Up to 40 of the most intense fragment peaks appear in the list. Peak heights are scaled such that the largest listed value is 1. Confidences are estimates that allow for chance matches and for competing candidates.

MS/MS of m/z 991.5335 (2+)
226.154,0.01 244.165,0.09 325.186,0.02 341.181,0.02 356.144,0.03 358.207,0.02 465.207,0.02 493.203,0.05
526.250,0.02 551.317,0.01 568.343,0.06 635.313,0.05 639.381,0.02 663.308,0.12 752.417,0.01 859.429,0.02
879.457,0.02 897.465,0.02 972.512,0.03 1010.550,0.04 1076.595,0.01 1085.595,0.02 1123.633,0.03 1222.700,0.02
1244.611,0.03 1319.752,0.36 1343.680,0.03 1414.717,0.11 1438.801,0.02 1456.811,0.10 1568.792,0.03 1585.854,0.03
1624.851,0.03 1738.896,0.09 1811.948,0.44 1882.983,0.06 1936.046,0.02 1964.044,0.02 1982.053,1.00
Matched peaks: precursor (1982.053) | y16 (1811.948) | y12 (1319.752) | b6 (663.308) | b13 (1414.717) | y13 (1456.811) | b16 (1738.896) | y2 (244.165) | y5 (568.343) | y17 (1882.983) | a6 (635.313) | int(PEEH) (493.203) | y9 (1010.550) | y10 (1123.633) | b15 (1624.851) | int(PEE) (356.144) | y14 (1585.854) | b12 (1343.680) | b9 (972.512) | b10 (1085.595) | y13-18 (1438.801) | y3 (358.207) | y11 (1222.700) | y6 (639.381) | int(PLN) (325.186) | y8 (897.465) | y8-18 (879.457) | b8 (859.429) | b5 (526.250) | y3-17 (341.181) | y5-17 (551.317) | y2-18 (226.154)
Best hit: VAPEEHPVLLT[+27.9949]EAPLNPK [fairly confident, 90%]
Modified residues: formylation on T11
Precursor error: +0.2 ppm
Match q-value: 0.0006
Order taken from the database: P3-E4, T11-E12, P14-L15, P17-K18

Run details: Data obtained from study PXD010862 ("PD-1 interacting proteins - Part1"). The origin of the sample is Mus musculus. Experimental condition: material: CD4+ effector T cells; extract: Strep-Tactin affinity purification of PD-1 complexes. Proteolysis was carried out with trypsin. MS instrument: Orbitrap Fusion Lumos. The peak lists were processed by MaxQuant, which moves fragments of known charge to their 1+ m/z.